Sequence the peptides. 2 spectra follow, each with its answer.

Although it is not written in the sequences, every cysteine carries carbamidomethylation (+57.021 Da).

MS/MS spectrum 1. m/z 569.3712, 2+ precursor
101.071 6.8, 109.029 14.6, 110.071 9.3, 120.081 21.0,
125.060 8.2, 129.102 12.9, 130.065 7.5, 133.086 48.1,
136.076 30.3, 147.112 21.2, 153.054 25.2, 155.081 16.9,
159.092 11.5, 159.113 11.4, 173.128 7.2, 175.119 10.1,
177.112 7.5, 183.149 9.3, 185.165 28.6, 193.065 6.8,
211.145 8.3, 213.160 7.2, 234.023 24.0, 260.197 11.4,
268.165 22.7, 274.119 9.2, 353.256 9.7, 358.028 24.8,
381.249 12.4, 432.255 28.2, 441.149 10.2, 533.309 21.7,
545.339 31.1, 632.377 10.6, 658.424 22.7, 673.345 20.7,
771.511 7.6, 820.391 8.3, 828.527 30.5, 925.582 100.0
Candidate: IVPGLLIGSLR
Conf.: 99%
Competing matches: nothing close
Share of listed intensity explained: 41%
Fragment annotation: y1 175.119, a2 185.165, b2 213.160, PGL internal 268.165, PGLL internal 381.249, y4 432.255, y5 545.339, y6 658.424, y7 771.511, y8 828.527, y9 925.582

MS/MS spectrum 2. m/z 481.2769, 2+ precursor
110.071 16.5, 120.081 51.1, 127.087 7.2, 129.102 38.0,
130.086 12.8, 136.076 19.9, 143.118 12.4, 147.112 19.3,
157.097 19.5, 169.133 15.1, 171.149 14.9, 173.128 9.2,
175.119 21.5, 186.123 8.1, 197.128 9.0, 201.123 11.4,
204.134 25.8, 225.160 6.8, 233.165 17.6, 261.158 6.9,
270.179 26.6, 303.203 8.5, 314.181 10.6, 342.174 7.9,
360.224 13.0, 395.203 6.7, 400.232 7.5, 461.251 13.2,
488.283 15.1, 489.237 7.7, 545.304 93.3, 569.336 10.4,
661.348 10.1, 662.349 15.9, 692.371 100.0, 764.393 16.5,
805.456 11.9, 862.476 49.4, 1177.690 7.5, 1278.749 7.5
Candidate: VGLFGGAGVGK
Conf.: 99%
Competing matches: nothing close
Share of listed intensity explained: 66%
Fragment annotation: immonium F 120.081, a2 129.102, y1-NH3 130.086, y1 147.112, b2 157.097, y2-H2O 186.123, y2 204.134, LF-CO internal 233.165, LF internal 261.158, b3 270.179, y3 303.203, y4 360.224, y6 488.283, y7 545.304, y8 692.371, y9 805.456, y10 862.476

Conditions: Proteins were subjected to digestion with trypsin. Fragments with a clear isotope pattern were recalculated as singly charged ions.